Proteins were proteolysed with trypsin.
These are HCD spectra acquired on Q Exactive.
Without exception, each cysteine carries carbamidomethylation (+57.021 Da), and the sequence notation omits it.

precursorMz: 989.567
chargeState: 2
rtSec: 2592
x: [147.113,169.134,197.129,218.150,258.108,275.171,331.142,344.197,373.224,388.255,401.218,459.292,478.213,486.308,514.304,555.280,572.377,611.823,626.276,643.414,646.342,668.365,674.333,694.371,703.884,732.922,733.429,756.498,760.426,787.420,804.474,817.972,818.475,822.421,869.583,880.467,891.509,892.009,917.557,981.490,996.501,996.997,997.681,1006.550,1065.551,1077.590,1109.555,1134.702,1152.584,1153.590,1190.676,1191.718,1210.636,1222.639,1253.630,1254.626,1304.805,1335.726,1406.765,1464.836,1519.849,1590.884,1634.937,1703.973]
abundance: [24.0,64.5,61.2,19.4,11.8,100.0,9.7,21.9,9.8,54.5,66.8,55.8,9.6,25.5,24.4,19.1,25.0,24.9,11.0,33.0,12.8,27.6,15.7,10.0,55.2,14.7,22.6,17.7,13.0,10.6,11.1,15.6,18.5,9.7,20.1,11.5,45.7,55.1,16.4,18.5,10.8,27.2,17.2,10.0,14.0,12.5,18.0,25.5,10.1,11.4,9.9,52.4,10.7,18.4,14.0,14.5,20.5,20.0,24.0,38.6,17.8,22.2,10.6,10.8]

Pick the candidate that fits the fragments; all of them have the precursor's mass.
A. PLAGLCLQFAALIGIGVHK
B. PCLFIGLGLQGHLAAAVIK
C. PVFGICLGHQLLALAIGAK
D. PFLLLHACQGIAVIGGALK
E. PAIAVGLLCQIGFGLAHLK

Which one? C, PVFGICLGHQLLALAIGAK.

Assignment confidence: 0.99
Peak labels: y_1 147.113 | a_2 169.134 | b_2 197.129 | y_2 218.150 | y_3 275.171 | internal-GIC 331.142 | b_3 344.197 | a_4 373.224 | y_4 388.255 | b_4 401.218 | y_5 459.292 | internal-FGIC 478.213 | a_5 486.308 | b_5 514.304 | b_10++ 555.280 | y_6 572.377 | b_11++ 611.823 | y_7 643.414 | a_6 646.342 | b_12++ 668.365 | b_6 674.333 | b_13++ 703.884 | y_14++ 732.922 | y_14++ 13C 733.429 | y_8 756.498 | b_14++ 760.426 | b_7 787.420 | y_16++ 817.972 | y_16++ 13C 818.475 | y_9 869.583 | y_17++ 891.509 | y_17++ 13C 892.009 | b_9 981.490 | b_10 1109.555 | y_11 1134.702 | y_12 1191.718 | b_11 1222.639 | y_13 1304.805 | b_12 1335.726 | b_13 1406.765 | y_14 1464.836 | b_14 1519.849 | b_15 1590.884 | y_16 1634.937 | b_16 1703.973